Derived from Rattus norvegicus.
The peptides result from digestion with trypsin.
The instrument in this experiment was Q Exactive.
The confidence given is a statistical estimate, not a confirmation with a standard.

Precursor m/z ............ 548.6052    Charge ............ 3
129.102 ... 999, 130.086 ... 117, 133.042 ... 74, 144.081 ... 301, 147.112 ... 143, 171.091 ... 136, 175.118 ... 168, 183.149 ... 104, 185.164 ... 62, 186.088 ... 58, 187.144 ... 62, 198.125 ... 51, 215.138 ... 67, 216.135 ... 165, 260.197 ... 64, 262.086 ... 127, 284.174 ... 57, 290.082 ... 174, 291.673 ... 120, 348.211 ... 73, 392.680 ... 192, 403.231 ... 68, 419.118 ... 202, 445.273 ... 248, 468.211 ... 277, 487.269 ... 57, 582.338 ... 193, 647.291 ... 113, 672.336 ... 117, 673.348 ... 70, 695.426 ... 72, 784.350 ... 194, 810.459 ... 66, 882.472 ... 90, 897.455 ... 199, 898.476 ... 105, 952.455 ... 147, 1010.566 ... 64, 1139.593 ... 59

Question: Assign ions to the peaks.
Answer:
y1 +K: 147.112
y2 +L: 260.197
y4 +GQ: 445.273
y5 +H: 582.338
y5^2: 291.673
y6 +L: 695.426
y6^2: 348.211
y7 +D: 810.459
y9 +LS: 1010.566
y10 +E: 1139.593
b2 +SK: 216.135
y1-18: 129.102
y1-17: 130.086
b2-18: 198.125
immonium C(cam): 133.042

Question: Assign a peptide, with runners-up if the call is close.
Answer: SKC[Carbamidomethyl]EELSDLHGQLK
Confidence in the match: confident

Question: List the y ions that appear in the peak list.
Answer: y1, y2, y4, y5, y6, y7, y9 and y10.

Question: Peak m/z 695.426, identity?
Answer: Ion: y6. m/z: 695.426. Corresponds to the last 6 residues (LHGQLK), charge 1+.

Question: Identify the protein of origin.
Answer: Ribosome-binding protein 1 (Rrbp1, F1M853), residues 981 to 994.

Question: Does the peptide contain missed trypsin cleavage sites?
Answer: 1, located after K2.